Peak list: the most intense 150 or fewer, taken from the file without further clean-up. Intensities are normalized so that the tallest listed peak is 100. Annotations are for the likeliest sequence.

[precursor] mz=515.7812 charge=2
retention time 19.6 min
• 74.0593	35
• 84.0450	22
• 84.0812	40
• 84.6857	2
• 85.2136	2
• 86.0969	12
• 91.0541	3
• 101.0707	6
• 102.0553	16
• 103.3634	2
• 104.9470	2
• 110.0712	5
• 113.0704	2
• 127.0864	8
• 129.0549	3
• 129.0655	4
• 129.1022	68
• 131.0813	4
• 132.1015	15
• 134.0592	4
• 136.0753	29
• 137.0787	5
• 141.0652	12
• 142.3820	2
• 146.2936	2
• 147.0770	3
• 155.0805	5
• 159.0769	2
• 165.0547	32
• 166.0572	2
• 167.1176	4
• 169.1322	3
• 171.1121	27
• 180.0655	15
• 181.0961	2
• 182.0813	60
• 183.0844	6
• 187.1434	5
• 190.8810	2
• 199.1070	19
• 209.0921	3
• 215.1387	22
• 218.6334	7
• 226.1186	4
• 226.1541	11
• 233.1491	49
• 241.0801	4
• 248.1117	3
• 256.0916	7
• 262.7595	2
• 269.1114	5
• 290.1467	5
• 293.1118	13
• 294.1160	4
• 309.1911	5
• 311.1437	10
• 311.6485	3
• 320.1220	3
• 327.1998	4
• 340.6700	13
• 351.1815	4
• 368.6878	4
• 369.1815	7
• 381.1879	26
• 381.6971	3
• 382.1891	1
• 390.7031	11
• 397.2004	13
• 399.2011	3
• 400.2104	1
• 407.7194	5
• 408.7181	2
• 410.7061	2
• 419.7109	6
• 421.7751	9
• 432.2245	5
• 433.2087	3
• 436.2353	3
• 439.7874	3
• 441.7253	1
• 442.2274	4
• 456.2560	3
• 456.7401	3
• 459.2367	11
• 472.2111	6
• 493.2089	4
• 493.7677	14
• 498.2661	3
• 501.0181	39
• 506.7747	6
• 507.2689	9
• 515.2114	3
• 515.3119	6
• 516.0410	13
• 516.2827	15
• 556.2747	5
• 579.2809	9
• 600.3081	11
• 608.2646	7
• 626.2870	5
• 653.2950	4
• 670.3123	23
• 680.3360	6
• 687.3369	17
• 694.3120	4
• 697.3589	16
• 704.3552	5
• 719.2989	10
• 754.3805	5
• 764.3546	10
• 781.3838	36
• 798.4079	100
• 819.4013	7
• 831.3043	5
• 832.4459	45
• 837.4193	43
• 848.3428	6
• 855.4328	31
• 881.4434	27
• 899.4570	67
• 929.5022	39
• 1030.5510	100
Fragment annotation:
74.0593	a_1
84.0812	immonium K-NH3
86.0969	immonium L/I
132.1015	y_1
171.1121	a_2
181.0961	b_2-H2O
199.1070	b_2
215.1387	y_2-H2O
226.1541	PK internal
233.1491	y_2
309.1911	b_3-H2O
327.1998	b_3
390.7031	b_7-H2O 2+
407.7194	y_7-H2O 2+
442.2274	b_4
456.7401	y_8-NH3 2+
472.2111	KDNN internal
506.7747	prec-H2O 2+
507.2689	prec-NH3 2+
556.2747	b_5
670.3123	b_6
697.3589	PKDNNK internal
704.3552	y_6
781.3838	b_7-NH3
798.4079	b_7
832.4459	y_7
881.4434	b_8-H2O
899.4570	b_8
929.5022	y_8
1030.5510	prec
Candidate: TPKDNNKTL, probability 99%
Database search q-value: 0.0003; Source protein: Histone-lysine N-methyltransferase SUV39H2 (SUV39H2, Q9H5I1); Stretches of unproven order: none

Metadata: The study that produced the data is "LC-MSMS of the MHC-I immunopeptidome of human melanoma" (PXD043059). The origin of the sample is Homo sapiens. Conditions of this sample: extract: MHC class I immunoprecipitated peptides. The peptides under study were measured in the absence of a protease digestion step. Acquisition was done on orbitrap.